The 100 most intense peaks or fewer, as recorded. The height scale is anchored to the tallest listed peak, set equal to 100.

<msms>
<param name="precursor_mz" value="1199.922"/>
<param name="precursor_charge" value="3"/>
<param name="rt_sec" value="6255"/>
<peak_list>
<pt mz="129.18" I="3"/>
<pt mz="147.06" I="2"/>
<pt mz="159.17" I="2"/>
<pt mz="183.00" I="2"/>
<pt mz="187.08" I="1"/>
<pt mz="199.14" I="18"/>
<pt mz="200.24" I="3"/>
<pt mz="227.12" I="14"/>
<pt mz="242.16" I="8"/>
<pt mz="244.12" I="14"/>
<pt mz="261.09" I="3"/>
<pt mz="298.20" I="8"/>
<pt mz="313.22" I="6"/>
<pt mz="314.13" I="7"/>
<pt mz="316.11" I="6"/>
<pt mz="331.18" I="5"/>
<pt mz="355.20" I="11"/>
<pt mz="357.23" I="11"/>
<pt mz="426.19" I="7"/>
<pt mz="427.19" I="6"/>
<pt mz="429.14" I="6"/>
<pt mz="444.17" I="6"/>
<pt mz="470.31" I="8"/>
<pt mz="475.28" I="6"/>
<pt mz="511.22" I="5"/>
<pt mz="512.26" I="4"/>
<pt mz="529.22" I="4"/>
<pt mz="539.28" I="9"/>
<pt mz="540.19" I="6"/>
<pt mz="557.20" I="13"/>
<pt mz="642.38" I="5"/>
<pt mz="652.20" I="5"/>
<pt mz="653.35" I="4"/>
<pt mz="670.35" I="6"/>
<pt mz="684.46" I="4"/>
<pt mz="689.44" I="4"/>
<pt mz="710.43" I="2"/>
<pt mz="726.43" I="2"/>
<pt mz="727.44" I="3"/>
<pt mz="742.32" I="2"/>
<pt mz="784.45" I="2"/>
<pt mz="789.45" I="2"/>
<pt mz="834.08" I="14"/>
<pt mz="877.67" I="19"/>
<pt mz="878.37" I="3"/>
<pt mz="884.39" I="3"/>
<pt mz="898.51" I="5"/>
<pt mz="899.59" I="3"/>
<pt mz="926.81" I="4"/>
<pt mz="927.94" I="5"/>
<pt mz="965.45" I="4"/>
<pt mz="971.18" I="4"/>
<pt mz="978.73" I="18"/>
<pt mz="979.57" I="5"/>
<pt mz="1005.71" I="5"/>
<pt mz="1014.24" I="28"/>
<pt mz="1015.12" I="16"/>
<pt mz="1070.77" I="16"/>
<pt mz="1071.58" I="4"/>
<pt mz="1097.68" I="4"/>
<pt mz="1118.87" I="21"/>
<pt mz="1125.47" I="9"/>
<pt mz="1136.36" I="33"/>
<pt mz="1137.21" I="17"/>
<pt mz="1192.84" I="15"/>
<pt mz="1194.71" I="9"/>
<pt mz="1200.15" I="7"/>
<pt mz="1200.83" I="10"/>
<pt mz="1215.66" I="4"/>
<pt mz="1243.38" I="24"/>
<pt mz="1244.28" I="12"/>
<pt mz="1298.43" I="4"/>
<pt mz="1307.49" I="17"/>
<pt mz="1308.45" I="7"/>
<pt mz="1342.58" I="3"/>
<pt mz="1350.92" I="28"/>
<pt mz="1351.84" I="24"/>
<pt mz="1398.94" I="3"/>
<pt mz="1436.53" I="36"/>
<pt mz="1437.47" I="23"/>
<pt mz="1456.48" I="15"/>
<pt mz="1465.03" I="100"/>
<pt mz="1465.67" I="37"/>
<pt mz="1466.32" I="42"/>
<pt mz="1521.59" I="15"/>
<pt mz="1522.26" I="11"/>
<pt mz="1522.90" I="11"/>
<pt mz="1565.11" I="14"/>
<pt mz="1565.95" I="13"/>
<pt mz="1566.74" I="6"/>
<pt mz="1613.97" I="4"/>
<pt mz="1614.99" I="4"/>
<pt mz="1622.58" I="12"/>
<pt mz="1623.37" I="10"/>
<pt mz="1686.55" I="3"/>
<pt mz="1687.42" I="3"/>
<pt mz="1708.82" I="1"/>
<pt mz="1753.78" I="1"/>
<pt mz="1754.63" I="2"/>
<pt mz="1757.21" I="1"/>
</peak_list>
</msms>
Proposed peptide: LLQDSLGGNSQTIMIACVSPSDRDFMETLNTLK
Assignment confidence: 99%
Alternative assignments: none in contention
Modifications: none
Share of listed intensity explained: 54%
Backbone bonds with an ion: 20 of 32
Precursor neutral mass: 3596.744 Da
Stretches of unproven order: C17-V18, P20-D22, R23-E27, T28-L32
Annotated peaks:
129.18: y1-H2O
147.06: y1
199.14: a2
227.12: b2
242.16: y2-H2O
355.20: b3
470.31: b4
539.28: b5-H2O
557.20: b5
642.38: a6
670.35: b6
684.46: y11^2
689.44: y6
727.44: b7
784.45: b8
834.08: y14^2
877.67: y15^2
898.51: b9
899.59: b9+i
978.73: y17^2
1014.24: y18^2
1070.77: y19^2
1136.36: y20^2
1192.84: y21^2
1243.38: y22^2
1307.49: y23^2
1350.92: y24^2
1436.53: y26^2
1465.03: y27^2
1465.67: y12-NH3
1521.59: y28^2
1565.11: y29^2
1622.58: y30^2
1686.55: y31^2
1753.78: y15

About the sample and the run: Origin (species): Mus musculus. The study seeks binding partners of the synaptic protein CTNND2 (delta-catenin) in developing synapses. Synaptic membrane fractions from postnatal day 15 mouse brains were immunoprecipitated with an anti-CTNND2 antibody or control rabbit IgG, and the bound proteins were identified by LC-MS/MS. Sample details: strain: Swiss; material: brain synaptic membrane fraction; time: postnatal day 15. Proteolysis: trypsin. Note that the data were acquired on Orbitrap Fusion with HCD fragmentation. Expect fragment mass errors of up to 0.5 m/z.